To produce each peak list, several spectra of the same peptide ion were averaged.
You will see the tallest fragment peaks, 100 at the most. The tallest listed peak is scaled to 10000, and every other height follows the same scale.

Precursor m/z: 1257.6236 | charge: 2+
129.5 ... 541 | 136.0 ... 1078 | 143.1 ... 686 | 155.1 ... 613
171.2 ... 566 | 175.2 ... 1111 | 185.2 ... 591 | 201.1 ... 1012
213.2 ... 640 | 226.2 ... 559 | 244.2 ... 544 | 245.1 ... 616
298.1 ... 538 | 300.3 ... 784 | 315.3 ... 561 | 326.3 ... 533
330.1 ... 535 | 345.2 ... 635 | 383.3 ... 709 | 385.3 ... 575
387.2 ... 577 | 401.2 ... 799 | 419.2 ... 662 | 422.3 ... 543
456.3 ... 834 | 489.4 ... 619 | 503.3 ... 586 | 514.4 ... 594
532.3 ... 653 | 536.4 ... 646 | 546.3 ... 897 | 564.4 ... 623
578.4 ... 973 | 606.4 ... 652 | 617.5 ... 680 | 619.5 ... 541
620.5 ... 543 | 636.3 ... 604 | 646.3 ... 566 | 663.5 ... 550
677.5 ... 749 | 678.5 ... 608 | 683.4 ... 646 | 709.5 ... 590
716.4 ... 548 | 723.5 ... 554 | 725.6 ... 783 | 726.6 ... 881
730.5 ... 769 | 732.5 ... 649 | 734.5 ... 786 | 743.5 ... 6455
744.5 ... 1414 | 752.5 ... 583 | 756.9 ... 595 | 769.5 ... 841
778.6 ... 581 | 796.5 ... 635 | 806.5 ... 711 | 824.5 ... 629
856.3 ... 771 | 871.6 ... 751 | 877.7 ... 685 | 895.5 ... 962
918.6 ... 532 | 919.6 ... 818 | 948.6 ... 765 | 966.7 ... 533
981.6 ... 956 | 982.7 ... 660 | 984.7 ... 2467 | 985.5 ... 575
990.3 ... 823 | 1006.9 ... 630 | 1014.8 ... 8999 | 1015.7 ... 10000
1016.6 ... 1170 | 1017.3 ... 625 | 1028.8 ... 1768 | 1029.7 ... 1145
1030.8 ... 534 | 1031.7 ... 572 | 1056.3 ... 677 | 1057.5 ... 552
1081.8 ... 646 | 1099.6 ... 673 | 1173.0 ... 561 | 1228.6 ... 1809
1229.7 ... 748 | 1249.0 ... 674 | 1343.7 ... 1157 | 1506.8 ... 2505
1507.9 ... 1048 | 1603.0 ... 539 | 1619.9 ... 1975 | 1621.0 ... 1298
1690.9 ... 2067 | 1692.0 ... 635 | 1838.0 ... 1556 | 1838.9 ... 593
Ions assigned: 175.2 y1 +R | 646.3 y6 | 743.5 y7 +P | 871.6 y8 +K | 984.7 y9 +L | 1099.6 y10 +D | 1228.6 y11 +E | 1343.7 y12 +D | 1506.8 y13 +Y | 1619.9 y14 +L | 1690.9 y15 +A | 1838.0 y16 +F | 919.6 y16^2 | 171.2 b2 +AV | 300.3 b3 +E | 401.2 b4 +T | 564.4 b5 +Y | 677.5 b6 +L | 824.5 b7 +F | 895.5 b8 +A | 966.7 y9-H2O | 1081.8 y10-H2O | 383.3 b4-H2O | 546.3 b5-H2O | 806.5 b7-H2O | 536.4 a5 | 796.5 a7 | 136.0 immonium Y | 744.5 y7+i | 985.5 y9+i | 1229.7 y11+i | 1507.9 y13+i | 1621.0 y14+i | 1692.0 y15+i | 1838.9 y16+i
Assignment: AVETYLFALYDEDLKPGPTSER
How sure: near certain
Also possible: nothing close
Formula: C114H172N26O38 | Theoretical neutral mass: 2513.2326 Da | Explained intensity: 40%

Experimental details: Source organism: Zea mays. These are HCD spectra. Fragment m/z values are accurate only to about 0.5.